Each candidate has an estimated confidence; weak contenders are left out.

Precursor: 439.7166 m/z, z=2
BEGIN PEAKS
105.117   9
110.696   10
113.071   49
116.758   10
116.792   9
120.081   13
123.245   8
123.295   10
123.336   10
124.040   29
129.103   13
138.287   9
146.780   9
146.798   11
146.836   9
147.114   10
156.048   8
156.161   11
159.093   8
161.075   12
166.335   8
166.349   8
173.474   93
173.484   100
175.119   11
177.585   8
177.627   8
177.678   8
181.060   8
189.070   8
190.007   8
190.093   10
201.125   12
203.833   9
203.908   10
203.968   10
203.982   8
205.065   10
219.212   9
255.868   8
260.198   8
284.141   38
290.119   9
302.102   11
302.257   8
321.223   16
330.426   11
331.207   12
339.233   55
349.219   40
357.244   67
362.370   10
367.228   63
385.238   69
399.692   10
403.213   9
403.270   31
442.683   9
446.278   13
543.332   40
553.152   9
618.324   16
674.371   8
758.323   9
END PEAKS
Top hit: GM[Oxidation]MPWLK
Conf.: 75%
Close rivals: GMM[Oxidation]PWLK, probability 15%
Same sequence; the site is what is uncertain.
Protein match: Ketol-acid reductoisomerase (NADP(+)) (ilvC, Q72CA6) | Precursor neutral mass: 877.419 Da
Interpreted peaks for the leading candidate: y4 at 543.332; y1-18 at 129.103; y3 at 446.278; y1 at 147.114; b2 at 205.065; y2 at 260.198; imm. W at 159.093; y5 at 674.371

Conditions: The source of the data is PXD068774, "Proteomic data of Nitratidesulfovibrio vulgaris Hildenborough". The sample comes from Nitratidesulfovibrio vulgaris str. Hildenborough. Experimental condition: strain: Hildenborough DSM 644; material: whole cell pellet; treatment: no sulfamethoxazole; dose: 0 µM; medium: hydrogen, acetate, sulfate; time: day 31, late stationary phase; extract: tryptic digest of crude extract. The enzyme used for digestion was trypsin. Instrument: Orbitrap Fusion, HCD.